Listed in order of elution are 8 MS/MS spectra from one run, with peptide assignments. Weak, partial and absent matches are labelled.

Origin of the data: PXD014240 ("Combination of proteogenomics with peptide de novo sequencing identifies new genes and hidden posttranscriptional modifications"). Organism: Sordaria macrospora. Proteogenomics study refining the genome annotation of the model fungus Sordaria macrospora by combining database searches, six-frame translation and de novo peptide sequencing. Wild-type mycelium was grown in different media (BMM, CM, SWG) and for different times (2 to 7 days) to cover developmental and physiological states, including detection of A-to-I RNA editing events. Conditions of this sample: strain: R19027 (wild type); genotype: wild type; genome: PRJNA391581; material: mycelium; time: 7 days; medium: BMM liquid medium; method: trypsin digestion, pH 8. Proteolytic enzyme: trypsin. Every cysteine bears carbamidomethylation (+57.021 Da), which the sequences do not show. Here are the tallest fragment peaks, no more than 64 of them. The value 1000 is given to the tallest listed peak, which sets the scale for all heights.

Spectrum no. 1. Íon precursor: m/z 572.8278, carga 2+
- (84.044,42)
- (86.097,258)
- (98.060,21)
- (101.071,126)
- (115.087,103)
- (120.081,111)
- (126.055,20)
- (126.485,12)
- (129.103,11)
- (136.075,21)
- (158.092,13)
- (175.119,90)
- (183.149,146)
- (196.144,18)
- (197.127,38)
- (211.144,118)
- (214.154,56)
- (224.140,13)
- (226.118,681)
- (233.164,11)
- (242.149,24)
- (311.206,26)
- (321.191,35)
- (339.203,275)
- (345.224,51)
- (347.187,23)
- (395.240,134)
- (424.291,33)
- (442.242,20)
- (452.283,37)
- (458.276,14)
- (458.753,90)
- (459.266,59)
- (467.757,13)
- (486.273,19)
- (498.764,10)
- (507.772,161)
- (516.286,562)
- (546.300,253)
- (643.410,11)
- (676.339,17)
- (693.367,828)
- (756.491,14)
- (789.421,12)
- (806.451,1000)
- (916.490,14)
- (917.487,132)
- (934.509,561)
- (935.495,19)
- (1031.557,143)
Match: IPQIFSNGLR (secure, 99%)
Precursor error: +0.9 ppm
Organism: Sordaria macrospora
Fragment assignments:
Q-NH3 immonium: 84.04
L/I immonium: 86.10
Q immonium: 101.07
F immonium: 120.08
y1-NH3: 158.09
y1: 175.12
a2: 183.15
b2: 211.14
internal QI-CO: 214.15
internal PQ: 226.12
internal QI: 242.15
a3: 311.21
b3-H2O: 321.19
b3: 339.20
y3: 345.22
y6^2: 347.19
a4: 424.29
y4-NH3: 442.24
b4: 452.28
y8-H2O^2: 458.75
y4: 459.27
y8^2: 467.76
internal PQIF: 486.27
y9-NH3^2: 507.77
y9^2: 516.29
y5: 546.30
y6-NH3: 676.34
y6: 693.37
y7-NH3: 789.42
y7: 806.45
y8-NH3: 917.49
y8: 934.51
y9: 1031.56

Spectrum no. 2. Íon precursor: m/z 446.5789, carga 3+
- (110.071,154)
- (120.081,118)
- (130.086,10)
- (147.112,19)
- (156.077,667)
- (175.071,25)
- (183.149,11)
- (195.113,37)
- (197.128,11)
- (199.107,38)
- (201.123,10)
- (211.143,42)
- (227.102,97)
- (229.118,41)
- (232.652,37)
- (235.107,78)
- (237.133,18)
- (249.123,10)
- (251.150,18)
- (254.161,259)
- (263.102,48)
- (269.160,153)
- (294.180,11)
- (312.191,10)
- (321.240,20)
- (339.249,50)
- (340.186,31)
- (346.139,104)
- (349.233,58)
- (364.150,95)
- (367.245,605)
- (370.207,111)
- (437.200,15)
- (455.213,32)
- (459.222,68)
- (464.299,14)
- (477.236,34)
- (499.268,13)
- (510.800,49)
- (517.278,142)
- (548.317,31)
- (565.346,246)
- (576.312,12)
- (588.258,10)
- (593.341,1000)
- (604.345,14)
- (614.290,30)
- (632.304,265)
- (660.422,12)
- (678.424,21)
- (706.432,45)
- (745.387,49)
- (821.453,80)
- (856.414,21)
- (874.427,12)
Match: KFPSGLDALYAR (uncertain, 45%); else KFPSGDLALYAR (outside chance, 15%)
These differ by one swap of neighbours.
Fragment assignments for the first candidate:
F immonium: 120.08
b5-H2O: 499.27
b5: 517.28
y5-NH3: 576.31
y5: 593.34
b7: 745.39
y7: 821.45

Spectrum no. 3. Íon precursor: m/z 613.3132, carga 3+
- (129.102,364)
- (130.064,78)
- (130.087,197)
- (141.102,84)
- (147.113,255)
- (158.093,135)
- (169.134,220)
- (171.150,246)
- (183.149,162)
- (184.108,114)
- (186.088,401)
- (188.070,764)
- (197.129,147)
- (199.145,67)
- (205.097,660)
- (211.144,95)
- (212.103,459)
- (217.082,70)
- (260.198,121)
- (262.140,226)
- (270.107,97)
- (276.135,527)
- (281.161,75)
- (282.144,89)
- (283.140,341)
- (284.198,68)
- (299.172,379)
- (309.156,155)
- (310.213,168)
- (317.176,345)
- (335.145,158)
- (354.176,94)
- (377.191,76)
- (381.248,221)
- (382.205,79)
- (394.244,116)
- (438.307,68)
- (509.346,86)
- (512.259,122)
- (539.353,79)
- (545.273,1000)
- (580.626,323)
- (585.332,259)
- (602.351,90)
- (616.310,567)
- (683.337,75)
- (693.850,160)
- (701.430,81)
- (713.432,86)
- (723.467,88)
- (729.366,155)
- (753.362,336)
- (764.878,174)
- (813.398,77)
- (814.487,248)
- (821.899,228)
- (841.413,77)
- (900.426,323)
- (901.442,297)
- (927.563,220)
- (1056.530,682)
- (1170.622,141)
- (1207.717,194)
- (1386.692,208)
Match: VPNAASELGVFHAPWDK (secure, 99%)
Precursor error: +1.0 ppm
Organism: Sordaria macrospora
Fragment assignments:
y1-H2O: 129.10
y1-NH3: 130.09
y1: 147.11
a2: 169.13
b2: 197.13
y2: 262.14
internal PNA: 283.14
internal PNAA: 354.18
y6^2: 377.19
b4: 382.21
y4: 545.27
y5: 616.31
y6: 753.36
y9: 1056.53

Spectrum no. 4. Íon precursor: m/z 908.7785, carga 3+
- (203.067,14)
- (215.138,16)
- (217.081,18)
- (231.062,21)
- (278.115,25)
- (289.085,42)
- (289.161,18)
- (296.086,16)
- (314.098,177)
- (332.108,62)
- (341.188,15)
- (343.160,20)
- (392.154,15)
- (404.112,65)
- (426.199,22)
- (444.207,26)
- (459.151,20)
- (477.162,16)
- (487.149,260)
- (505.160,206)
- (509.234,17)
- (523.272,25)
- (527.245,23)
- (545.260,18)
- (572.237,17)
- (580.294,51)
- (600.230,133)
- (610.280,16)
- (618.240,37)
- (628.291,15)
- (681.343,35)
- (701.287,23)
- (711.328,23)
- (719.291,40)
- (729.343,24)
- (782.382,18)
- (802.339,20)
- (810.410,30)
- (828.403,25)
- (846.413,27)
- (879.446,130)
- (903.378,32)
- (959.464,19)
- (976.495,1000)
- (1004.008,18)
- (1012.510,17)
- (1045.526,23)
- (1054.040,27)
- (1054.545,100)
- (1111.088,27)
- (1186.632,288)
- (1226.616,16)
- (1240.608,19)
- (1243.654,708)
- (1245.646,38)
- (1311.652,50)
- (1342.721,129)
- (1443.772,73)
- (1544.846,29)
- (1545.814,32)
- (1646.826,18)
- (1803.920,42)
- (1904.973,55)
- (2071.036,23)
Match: [Acetyl]-MDDTITTTGTTTTVGPLPPTTGPHNR (secure, 99%)
Precursor error: +2.4 ppm
Organism: Sordaria macrospora
Fragment assignments:
internal DD-CO: 203.07
internal TI: 215.14
internal DT: 217.08
internal DD: 231.06
b2: 289.09
y2: 289.16
internal DDT-H2O: 314.10
internal DDT: 332.11
b3: 404.11
a4: 477.16
b4-H2O: 487.15
b4: 505.16
y4: 523.27
y5: 580.29
b5-H2O: 600.23
b5: 618.24
y6: 681.34
b6-H2O: 701.29
b6: 719.29
y7: 782.38
y8: 879.45
b8-H2O: 903.38
y9-NH3: 959.46
y9: 976.50
y21-NH3^2: 1045.53
y21^2: 1054.04
y11: 1186.63
y12-NH3: 1226.62
y12: 1243.65
y13: 1342.72
y14: 1443.77
y18: 1803.92
y19: 1904.97

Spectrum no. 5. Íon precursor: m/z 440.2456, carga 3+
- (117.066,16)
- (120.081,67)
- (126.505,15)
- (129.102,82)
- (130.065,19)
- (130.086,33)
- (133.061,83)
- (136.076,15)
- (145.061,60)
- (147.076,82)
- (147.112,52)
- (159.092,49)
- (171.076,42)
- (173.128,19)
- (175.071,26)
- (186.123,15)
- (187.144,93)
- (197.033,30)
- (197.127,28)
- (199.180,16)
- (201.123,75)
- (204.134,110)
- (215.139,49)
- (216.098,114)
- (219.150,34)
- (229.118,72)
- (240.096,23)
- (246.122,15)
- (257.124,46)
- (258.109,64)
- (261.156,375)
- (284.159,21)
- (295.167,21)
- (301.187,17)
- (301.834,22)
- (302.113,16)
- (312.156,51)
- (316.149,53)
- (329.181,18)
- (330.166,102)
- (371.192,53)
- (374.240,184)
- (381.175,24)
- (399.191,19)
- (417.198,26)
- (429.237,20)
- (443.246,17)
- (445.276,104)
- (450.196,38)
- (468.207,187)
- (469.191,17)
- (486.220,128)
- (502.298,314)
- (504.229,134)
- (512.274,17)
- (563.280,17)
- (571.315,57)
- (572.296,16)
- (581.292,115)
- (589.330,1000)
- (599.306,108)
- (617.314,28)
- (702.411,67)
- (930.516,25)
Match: SSTIDLISGALGGK (secure, 99%)
Precursor error: +0.7 ppm
Organism: Sordaria macrospora
Fragment assignments:
internal SG-CO: 117.07
y1-H2O: 129.10
y1-NH3: 130.09
internal SG: 145.06
a2: 147.08
y1: 147.11
internal IS-CO: 173.13
b2: 175.07
y2-H2O: 186.12
internal TI-CO: 187.14
internal TI-H2O: 197.13
internal IS: 201.12
y2: 204.13
internal TI: 215.14
internal SGA: 216.10
internal ID: 229.12
b3-H2O: 258.11
y3: 261.16
y7^2: 295.17
internal TID-H2O: 312.16
internal ISGA: 329.18
internal TID: 330.17
b4-H2O: 371.19
y4: 374.24
internal STID: 417.20
internal DLIS: 429.24
y5: 445.28
b5-H2O: 486.22
y6: 502.30
b5: 504.23
y7-H2O: 571.32
y7: 589.33
b6-H2O: 599.31
b6: 617.31
y8: 702.41
y10: 930.52

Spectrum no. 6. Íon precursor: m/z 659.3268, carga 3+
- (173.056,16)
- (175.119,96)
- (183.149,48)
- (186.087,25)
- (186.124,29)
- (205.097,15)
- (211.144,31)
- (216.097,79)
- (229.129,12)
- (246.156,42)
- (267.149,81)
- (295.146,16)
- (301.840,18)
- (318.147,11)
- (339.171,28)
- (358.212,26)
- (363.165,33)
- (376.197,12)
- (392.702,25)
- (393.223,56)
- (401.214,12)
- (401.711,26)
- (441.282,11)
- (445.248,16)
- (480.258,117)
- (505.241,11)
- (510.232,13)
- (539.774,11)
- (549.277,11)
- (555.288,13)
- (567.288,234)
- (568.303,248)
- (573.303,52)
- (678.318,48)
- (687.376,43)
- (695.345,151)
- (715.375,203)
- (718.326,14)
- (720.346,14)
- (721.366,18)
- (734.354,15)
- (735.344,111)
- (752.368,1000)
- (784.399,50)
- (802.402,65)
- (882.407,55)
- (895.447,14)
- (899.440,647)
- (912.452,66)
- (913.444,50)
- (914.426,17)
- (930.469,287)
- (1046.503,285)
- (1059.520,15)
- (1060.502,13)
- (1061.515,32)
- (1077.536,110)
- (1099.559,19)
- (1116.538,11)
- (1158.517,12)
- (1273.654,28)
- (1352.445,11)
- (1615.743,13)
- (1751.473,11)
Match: DGGKPIFSQFFGQSSFAR (secure, 99%)
Precursor error: -0.1 ppm
Organism: Sordaria macrospora
Fragment assignments:
b2: 173.06
y1: 175.12
internal PI-CO: 183.15
internal GQ: 186.09
internal GK: 186.12
internal FG: 205.10
internal PI: 211.14
internal SQ: 216.10
y2-NH3: 229.13
y2: 246.16
internal FF-CO: 267.15
internal FF: 295.15
y6-H2O^2: 339.17
internal PIF: 358.21
internal FSQ: 363.17
y3-NH3: 376.20
b8-H2O^2: 392.70
y3: 393.22
b8^2: 401.71
y4: 480.26
internal FSQF: 510.23
y5-H2O: 549.28
y5: 567.29
b6: 568.30
internal PIFSQ: 573.30
y6-NH3: 678.32
y6: 695.35
b7: 715.38
y7-H2O: 734.35
y7-NH3: 735.34
y7: 752.37
b8-H2O: 784.40
b8: 802.40
y8-NH3: 882.41
y8: 899.44
b9-H2O: 912.45
b9-NH3: 913.44
b9: 930.47
y9: 1046.50
b10-H2O: 1059.52
b10-NH3: 1060.50
b10: 1077.54

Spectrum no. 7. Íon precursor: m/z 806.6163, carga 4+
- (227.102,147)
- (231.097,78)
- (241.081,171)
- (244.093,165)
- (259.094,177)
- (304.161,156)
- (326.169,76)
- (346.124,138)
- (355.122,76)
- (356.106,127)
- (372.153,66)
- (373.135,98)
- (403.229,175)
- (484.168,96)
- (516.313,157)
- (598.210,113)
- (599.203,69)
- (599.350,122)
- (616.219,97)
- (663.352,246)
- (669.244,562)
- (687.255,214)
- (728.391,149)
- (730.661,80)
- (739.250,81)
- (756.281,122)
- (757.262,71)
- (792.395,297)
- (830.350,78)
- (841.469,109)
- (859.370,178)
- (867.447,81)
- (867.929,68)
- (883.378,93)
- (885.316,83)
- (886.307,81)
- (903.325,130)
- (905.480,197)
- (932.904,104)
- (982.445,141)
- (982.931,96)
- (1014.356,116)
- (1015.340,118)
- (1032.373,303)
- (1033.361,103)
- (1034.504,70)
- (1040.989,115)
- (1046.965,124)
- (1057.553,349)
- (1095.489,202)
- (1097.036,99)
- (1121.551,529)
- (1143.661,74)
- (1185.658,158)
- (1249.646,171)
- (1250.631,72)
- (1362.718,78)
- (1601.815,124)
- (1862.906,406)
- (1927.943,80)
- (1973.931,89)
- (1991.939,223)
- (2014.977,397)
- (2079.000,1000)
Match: EEDQNASEELSEEDQQLKSELEM[Oxidation]LVER (secure, 99%)
Precursor error: +0.1 ppm
Organism: Sordaria macrospora
Fragment assignments:
a2: 231.10
b2-H2O: 241.08
internal DQ: 244.09
b2: 259.09
y2: 304.16
a3: 346.12
internal EDQ-H2O: 355.12
b3-H2O: 356.11
internal DQQ: 372.15
internal EDQ: 373.14
y3: 403.23
b4-H2O: 484.17
y4: 516.31
b5-H2O: 598.21
b5-NH3: 599.20
y5-CH4SO: 599.35
b5: 616.22
y5: 663.35
b6-H2O: 669.24
b6: 687.26
y6-CH4SO: 728.39
b7-H2O: 756.28
b7-NH3: 757.26
y6: 792.40
y14^2: 867.45
b8-H2O: 885.32
b8-NH3: 886.31
b8: 903.33
y7: 905.48
b9-H2O: 1014.36
b9-NH3: 1015.34
b9: 1032.37
y8: 1034.50
y9-CH4SO: 1057.55
b19^2: 1095.49
y9: 1121.55
y10: 1249.65
y11: 1362.72
y13-NH3: 1601.82
y15: 1862.91
y16-H2O: 1973.93
y16: 1991.94
y17-CH4SO: 2014.98
y17: 2079.00

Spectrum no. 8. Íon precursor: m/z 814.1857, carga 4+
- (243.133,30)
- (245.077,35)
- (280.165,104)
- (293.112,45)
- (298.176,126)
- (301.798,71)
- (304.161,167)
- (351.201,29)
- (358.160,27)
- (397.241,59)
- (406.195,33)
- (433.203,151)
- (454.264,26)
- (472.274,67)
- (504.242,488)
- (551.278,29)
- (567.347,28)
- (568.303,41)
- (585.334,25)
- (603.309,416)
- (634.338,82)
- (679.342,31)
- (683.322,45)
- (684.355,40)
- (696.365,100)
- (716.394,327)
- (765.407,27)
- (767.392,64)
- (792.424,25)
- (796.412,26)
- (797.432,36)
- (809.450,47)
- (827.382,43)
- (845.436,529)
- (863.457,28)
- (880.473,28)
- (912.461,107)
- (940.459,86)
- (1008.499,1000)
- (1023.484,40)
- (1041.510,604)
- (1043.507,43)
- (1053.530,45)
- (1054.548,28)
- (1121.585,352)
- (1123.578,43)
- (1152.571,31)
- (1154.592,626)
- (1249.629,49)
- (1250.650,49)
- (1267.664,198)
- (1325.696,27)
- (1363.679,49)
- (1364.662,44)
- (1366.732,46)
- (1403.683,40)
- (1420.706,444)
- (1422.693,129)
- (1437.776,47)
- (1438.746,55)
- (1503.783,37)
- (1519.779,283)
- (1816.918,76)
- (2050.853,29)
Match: TLKEPDIDELLVAPTVVGNQLYELVAEER (secure, 99%)
Precursor error: +0.2 ppm
Organism: Sordaria macrospora
Fragment assignments:
internal EL: 243.13
internal DE: 245.08
internal PTV-H2O: 280.17
internal YE: 293.11
internal PTV: 298.18
y2: 304.16
internal IDE: 358.16
internal PTVV: 397.24
internal LYE: 406.20
y3: 433.20
b4-H2O: 454.26
b4: 472.27
y4: 504.24
y5: 603.31
b11^2: 634.34
internal PDIDEL: 683.32
b6: 684.36
y6: 716.39
b7: 797.43
b15-H2O^2: 809.45
y7: 845.44
b8: 912.46
y8: 1008.50
b9-H2O: 1023.48
b9: 1041.51
y9: 1121.59
b10: 1154.59
y10: 1249.63
b11-NH3: 1250.65
b11: 1267.66
y11: 1363.68
b12: 1366.73
y12-NH3: 1403.68
y12: 1420.71
b13: 1437.78
y13: 1519.78
y16: 1816.92